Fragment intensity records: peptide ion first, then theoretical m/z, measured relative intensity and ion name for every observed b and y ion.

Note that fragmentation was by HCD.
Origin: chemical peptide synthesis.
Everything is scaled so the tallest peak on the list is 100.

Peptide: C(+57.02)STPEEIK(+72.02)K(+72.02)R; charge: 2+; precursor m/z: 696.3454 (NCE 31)
175.12	25	y1
375.24	10	y2
522.29	58	y7++
572.81	14	y8++
575.35	21	y3
688.44	16	y4
817.48	27	y5
946.52	11	y6
1043.57	100	y7
1144.62	10	y8
1231.65	5	y9

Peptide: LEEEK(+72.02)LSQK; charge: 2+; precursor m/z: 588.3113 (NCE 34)
147.11	29	y1
243.13	54	b2
275.17	9	y2
338.21	2	y5++
362.20	54	y3
372.18	7	b3
475.29	33	y4
501.22	3	b4
531.77	3	y8++
675.40	31	y5
701.34	5	b5
804.45	32	y6
814.42	1	b6
933.49	100	y7
1029.51	1	b8
1062.53	49	y8

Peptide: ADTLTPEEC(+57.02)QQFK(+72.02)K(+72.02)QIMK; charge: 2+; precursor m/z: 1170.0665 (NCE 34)
147.11	19	y1
187.07	22	b2
278.15	27	y2
288.12	100	b3
391.24	20	y3
401.20	16	b4
502.25	27	b5
519.30	29	y4
719.41	46	y5
919.53	38	y6
1066.60	36	y7
1194.66	22	y8
1322.71	7	y9

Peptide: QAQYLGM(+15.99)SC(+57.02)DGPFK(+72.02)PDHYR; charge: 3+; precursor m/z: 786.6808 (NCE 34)
175.12	21	y1
200.10	12	b2
328.16	9	b3
338.18	11	y2
344.16	6	y5++
444.22	3	y6++
475.24	28	y3
491.22	3	b4
566.28	2	y8++
590.27	6	y4
594.79	12	y9++
687.32	100	y5
887.44	19	y6
895.40	2	b8
1034.51	10	y7
1131.56	15	y8
1188.58	30	y9
1303.61	10	y10
1463.64	3	y11

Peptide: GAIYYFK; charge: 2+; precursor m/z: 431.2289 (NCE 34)
129.07	3	b2
147.11	100	y1
242.15	46	b3
405.21	9	b4
457.24	59	y3
568.28	88	b5

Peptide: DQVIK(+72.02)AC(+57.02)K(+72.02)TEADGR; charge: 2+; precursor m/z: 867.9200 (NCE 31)
175.12	41	y1
232.14	38	y2
244.09	100	b2
343.16	87	b3
347.17	7	y3
418.20	22	y4
547.25	3	y5
648.29	11	y6
656.36	4	b5
694.84	6	b11++
848.41	15	y7
887.43	6	b7

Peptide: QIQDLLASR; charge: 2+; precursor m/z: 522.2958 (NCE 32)
175.12	33	y1
223.64	1	y4++
242.15	16	b2
262.15	22	y2
280.18	1	y5++
333.19	49	y3
370.21	2	b3
401.72	6	y7++
446.27	51	y4
458.27	3	y8++
485.24	1	b4
559.36	43	y5
598.32	2	b5
674.38	73	y6
802.44	100	y7
869.47	1	b8
915.53	7	y8

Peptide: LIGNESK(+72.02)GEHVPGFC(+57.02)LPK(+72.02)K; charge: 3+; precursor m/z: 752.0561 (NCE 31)
147.11	26	y1
227.18	81	b2
284.20	11	b3
347.23	13	y2
398.24	4	b4
432.74	1	y6++
444.28	100	y3
557.37	14	y4
627.84	8	y10++
667.34	3	b12++
871.45	4	b8
928.96	7	y15++
985.99	1	y16++
1014.50	11	y17++
1018.54	1	y8
1071.04	3	y18++
1117.61	8	y9
1137.55	11	b10
1390.70	1	b13
1440.73	1	y12